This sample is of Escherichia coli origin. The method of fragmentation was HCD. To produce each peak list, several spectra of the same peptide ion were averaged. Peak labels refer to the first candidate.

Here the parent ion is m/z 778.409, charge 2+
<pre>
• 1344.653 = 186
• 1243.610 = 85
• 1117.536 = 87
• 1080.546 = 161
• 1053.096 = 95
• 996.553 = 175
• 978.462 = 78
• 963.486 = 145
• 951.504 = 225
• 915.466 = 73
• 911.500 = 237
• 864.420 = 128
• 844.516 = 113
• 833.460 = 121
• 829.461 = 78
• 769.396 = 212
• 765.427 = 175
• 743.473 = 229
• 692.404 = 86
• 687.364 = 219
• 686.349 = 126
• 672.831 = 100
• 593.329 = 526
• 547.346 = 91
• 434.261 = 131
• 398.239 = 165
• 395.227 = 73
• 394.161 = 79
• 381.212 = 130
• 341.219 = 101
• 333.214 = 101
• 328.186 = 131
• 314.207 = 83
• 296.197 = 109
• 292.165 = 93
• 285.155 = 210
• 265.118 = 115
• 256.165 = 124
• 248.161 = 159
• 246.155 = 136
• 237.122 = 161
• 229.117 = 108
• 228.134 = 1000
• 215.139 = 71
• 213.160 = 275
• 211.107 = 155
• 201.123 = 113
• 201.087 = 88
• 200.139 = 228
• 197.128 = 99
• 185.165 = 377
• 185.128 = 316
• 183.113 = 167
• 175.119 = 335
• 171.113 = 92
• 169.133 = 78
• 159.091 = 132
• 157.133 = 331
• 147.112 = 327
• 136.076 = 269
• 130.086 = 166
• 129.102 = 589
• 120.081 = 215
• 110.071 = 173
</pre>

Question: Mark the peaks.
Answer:
- y1, 147.112
- y2, 248.161
- y3, 395.227
- y5, 593.329
- y6, 692.404
- y7, 829.461
- y12^2, 686.349
- b2, 185.128
- b3, 256.165
- b8, 864.420
- b9, 963.486
- y1-H2O, 129.102
- y1-NH3, 130.086
- a2, 157.133
- p-H2O^2, 769.396
- Imm-H, 110.071
- Imm-F, 120.081

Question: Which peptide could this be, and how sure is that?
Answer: ALAENDLHVPTFTK
How sure: 99%

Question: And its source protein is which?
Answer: NADH-quinone oxidoreductase subunit C/D (nuoC, P33599), residues 112 to 125.